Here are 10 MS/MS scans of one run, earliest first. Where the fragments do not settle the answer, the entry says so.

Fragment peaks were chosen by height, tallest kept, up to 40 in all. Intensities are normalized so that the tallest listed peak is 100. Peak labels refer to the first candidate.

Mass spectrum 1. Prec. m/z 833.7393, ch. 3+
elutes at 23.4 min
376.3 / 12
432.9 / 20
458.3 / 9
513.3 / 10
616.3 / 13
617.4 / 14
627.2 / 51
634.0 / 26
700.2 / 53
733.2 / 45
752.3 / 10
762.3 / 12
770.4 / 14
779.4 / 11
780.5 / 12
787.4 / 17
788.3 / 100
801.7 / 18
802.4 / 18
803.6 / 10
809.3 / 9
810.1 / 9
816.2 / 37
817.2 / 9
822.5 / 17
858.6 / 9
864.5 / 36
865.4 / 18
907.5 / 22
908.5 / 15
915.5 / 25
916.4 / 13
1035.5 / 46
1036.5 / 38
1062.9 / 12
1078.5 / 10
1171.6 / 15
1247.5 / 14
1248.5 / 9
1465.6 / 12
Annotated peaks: 376.3 is y1; 458.3 is y7++; 513.3 is y2; 616.3 is b4; 627.2 is y10++ or y4; 733.2 is y12++; 770.4 is y5-NH3; 779.4 is b5; 787.4 is y5; 788.3 is y13-H2O++ or y13-NH3++; 858.6 is y6; 907.5 is b6; 908.5 is b6 13C; 915.5 is y7; 916.4 is y7 13C; 1035.5 is b7; 1036.5 is b7 13C; 1062.9 is b18++; 1078.5 is y8; 1247.5 is b9; 1248.5 is b9 13C
Rank 1: [TMT6plex]-PSTTYQQPDSSYGAC[Carbamidomethyl]GGHK[TMT6plex] 99%

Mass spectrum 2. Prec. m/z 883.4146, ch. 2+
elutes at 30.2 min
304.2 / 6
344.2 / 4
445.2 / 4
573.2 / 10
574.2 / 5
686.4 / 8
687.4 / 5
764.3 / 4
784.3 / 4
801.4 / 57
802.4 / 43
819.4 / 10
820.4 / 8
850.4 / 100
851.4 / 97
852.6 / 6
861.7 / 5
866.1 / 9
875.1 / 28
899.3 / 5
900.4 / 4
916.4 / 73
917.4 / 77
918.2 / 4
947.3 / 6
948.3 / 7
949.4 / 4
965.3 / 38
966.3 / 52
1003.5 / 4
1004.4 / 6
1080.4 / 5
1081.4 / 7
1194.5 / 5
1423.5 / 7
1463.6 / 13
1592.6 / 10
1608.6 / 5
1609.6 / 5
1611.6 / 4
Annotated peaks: 304.2 is y2; 344.2 is b1; 445.2 is b2; 573.2 is b3; 574.2 is b3 13C; 686.4 is b4; 784.3 is b5-NH3; 801.4 is b5; 850.4 is y7; 899.3 is b6-NH3; 916.4 is b6; 947.3 is y8-H2O; 948.3 is y8-NH3; 949.4 is y8-NH3 13C; 965.3 is y8; 1003.5 is b7; 1080.4 is y9
Rank 1: [TMT6plex]-NTQIDN[Deamidated]SWGSEER 99%

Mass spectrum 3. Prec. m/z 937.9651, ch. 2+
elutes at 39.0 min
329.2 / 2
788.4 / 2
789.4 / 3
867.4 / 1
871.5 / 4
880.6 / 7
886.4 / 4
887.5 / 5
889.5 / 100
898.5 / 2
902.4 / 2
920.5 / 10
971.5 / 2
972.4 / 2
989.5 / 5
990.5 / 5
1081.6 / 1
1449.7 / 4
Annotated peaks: 329.2 is y3; 788.4 is y8-H3PO4; 789.4 is y7; 871.5 is b7-NH3; 886.4 is y8; 971.5 is b8-H2O; 989.5 is b8
Rank 1: [TMT6plex]-ELAGNSSTPPPVS[Phospho]PGR 85%

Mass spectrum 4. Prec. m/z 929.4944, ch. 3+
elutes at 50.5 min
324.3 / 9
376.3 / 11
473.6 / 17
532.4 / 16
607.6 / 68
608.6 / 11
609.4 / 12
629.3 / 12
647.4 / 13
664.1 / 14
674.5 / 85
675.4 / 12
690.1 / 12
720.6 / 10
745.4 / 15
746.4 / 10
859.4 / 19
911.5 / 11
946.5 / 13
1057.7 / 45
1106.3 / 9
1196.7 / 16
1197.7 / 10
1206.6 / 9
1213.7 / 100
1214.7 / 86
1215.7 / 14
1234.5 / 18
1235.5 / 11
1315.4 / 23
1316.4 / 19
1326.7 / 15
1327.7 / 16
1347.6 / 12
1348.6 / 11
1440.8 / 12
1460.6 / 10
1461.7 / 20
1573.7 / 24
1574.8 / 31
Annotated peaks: 324.3 is y3++; 376.3 is y1; 532.4 is y2; 607.6 is y8++; 629.3 is y3-H2O; 647.4 is y3; 664.1 is y9++; 674.5 is b10++; 720.6 is y10++; 745.4 is b5; 859.4 is b6; 946.5 is b7; 1106.3 is b8 or y17-NH3++; 1196.7 is y8-NH3; 1197.7 is y8-NH3 13C; 1213.7 is y8; 1214.7 is y8 13C; 1234.5 is b9; 1235.5 is b9 13C; 1326.7 is y9; 1347.6 is b10; 1348.6 is b10 13C; 1460.6 is b11; 1573.7 is b12
Rank 1: [TMT6plex]-NTNDANSC[Carbamidomethyl]QIIIPQNQVN[Deamidated]RK[TMT6plex] 98%

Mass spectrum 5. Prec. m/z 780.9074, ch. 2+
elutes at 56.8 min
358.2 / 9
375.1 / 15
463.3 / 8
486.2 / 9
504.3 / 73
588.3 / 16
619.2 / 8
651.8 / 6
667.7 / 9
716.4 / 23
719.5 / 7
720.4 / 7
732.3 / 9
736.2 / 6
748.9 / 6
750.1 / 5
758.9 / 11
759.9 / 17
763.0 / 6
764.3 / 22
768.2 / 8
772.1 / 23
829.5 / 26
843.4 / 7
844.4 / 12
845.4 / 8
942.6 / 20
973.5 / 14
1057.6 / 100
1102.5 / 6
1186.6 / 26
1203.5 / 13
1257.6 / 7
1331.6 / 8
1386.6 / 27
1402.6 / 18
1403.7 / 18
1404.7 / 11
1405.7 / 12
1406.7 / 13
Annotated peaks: 358.2 is b2; 375.1 is y3; 486.2 is y4-H2O; 504.3 is y4; 588.3 is b4; 619.2 is y5; 716.4 is b5; 732.3 is y6; 772.1 is parent-H2O++; 829.5 is b6; 942.6 is b7; 973.5 is y8; 1057.6 is b8; 1102.5 is y9; 1186.6 is b9; 1203.5 is y10; 1257.6 is b10; 1386.6 is b11
Rank 1: [TMT6plex]-GATQ[Deamidated]QILDEAER 98%

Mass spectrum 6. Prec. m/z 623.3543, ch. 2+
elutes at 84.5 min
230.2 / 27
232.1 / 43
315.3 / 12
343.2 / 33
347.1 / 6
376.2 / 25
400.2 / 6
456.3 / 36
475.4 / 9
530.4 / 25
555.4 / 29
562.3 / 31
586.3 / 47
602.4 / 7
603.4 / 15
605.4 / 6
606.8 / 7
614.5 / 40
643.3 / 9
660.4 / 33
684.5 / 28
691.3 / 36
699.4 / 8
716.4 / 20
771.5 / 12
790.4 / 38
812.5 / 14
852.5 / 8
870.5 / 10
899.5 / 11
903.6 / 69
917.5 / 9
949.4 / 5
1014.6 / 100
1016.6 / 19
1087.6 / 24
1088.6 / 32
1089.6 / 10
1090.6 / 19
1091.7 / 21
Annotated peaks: 232.1 is y2; 347.1 is y3; 400.2 is b2; 586.3 is b4; 614.5 is parent-H2O++; 643.3 is y6-NH3; 660.4 is y6; 699.4 is b5; 812.5 is b6; 899.5 is b7; 1014.6 is b8
Rank 1: [TMT6plex]-GIADLLSN[Deamidated]GR 85%; or [TMT6plex]-IGADLLSN[Deamidated]GR 15%
The peaks leave doubt about the order of one residue pair.

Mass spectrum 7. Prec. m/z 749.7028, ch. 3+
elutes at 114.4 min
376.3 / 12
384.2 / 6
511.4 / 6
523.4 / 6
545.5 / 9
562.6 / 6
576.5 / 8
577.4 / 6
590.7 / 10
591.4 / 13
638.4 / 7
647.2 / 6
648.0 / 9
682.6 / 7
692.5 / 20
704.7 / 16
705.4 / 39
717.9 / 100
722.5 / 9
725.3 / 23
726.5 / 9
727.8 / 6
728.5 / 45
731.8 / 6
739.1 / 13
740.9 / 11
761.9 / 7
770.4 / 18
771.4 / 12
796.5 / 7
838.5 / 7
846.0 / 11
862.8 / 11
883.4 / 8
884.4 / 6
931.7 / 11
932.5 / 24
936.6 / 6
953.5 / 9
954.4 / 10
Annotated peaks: 376.3 is y1; 523.4 is y2; 590.7 is b7++; 647.2 is b8++; 704.7 is b9++; 725.3 is y4; 726.5 is y4 13C; 739.1 is y10++; 770.4 is b4; 771.4 is b4 13C; 838.5 is y5; 862.8 is b12++; 883.4 is b5; 953.5 is y6
Rank 1: [TMT6plex]-FYDDLHC[Carbamidomethyl]IDISDM[Oxidation]K[TMT6plex] at M+1 99%

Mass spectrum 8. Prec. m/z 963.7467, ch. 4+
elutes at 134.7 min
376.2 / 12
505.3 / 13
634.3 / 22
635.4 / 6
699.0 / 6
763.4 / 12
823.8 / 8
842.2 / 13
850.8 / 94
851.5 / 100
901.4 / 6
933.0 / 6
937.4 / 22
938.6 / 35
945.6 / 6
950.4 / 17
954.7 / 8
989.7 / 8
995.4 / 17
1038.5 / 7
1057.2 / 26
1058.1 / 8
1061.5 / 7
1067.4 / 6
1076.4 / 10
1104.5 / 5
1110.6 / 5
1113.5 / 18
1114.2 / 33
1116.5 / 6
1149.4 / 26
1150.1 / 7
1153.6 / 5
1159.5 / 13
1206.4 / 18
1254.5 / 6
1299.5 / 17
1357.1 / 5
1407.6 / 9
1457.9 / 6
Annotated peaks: 376.2 is y1; 505.3 is y2; 634.3 is y3; 635.4 is y3 13C; 763.4 is y4; 850.8 is b11++; 937.4 is y6; 1038.5 is y7; 1057.2 is b15++; 1076.4 is y18++; 1104.5 is b16-H2O++; 1113.5 is b16++ or a8; 1149.4 is b17++; 1206.4 is b18++; 1299.5 is b20++; 1407.6 is b22++; 1457.9 is b23++
Rank 1: [TMT6plex]-QEELLGELDSK[TMT6plex]PDTVIANGEDTTSSEEEK[TMT6plex] at M+1 90%; or [TMT6plex]-QEELLGELDSK[TMT6plex]PDTVIAN[Deamidated]GEDTTSSEEEK[TMT6plex] 5%
The 1 Da shift has two readings: isotope or deamidation.

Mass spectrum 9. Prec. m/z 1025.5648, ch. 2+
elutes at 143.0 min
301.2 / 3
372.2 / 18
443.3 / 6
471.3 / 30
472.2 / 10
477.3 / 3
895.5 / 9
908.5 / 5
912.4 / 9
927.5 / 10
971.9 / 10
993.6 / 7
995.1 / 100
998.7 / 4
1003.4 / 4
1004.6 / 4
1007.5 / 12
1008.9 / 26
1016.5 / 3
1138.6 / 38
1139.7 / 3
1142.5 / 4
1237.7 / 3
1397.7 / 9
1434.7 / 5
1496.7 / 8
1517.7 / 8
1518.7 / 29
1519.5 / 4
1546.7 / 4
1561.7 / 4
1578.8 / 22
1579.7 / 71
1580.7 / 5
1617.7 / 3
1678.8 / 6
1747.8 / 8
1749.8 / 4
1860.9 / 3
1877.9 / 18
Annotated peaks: 895.5 is b8-NH3; 912.4 is b8; 927.5 is y6; 1016.5 is parent-H2O++; 1138.6 is y8; 1139.7 is y8 13C; 1237.7 is y9; 1397.7 is y10; 1496.7 is y11; 1517.7 is a14
Rank 1: NNVLIVC[Carbamidomethyl]VPNPPIDEK[TMT6plex] 90%

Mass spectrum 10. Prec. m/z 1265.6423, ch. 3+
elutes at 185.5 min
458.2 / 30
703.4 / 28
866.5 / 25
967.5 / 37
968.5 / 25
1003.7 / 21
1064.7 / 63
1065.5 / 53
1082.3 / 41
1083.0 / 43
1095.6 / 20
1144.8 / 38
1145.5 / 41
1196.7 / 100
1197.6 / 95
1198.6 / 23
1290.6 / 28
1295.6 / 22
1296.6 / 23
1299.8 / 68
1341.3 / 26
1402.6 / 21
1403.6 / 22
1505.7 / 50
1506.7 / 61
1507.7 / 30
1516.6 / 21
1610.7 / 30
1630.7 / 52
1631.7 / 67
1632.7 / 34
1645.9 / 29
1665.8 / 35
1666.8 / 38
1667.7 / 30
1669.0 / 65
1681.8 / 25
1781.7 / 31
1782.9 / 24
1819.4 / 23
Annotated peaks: 458.2 is b2; 703.4 is y6; 866.5 is y7; 967.5 is y8; 968.5 is y8 13C; 1065.5 is b18++; 1082.3 is y19++; 1095.6 is y9; 1144.8 is b19++; 1196.7 is y10; 1197.6 is y10 13C; 1290.6 is b10; 1295.6 is y11; 1299.8 is b22++; 1341.3 is b23-H2O++; 1403.6 is b11; 1505.7 is y13; 1516.6 is b12; 1610.7 is b28++; 1631.7 is b13; 1632.7 is b13 13C; 1645.9 is b29++; 1665.8 is y14; 1666.8 is y14 13C; 1669.0 is y30++; 1681.8 is b30++
Rank 1: [TMT6plex]-LDGSLETTN[Deamidated]EILDSASHDC[Carbamidomethyl]PLVTQTYGAAAGK[TMT6plex] at M+1 60%; or [TMT6plex]-LDGSLETTNEILDSASHDC[Carbamidomethyl]PLVTQTYGAAAGK[TMT6plex] at M+2 30%
The 1 Da shift has two readings: isotope or deamidation.

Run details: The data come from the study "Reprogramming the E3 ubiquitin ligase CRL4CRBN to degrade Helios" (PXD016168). Sample species: Homo sapiens. Recorded for this sample: run type: fraction series; strain: Jurkat; material: cells; health: T-cell acute lymphoblastic leukemia cell line; time: 4 hours; tmt channels: vehicle (DMSO) x3, ALV1 1 µM, ALV2 1 µM; fraction: 6. Enzyme: trypsin. Instrument = Orbitrap Fusion Lumos; fragmentation = CID. Expect fragment mass errors of up to 0.5 m/z.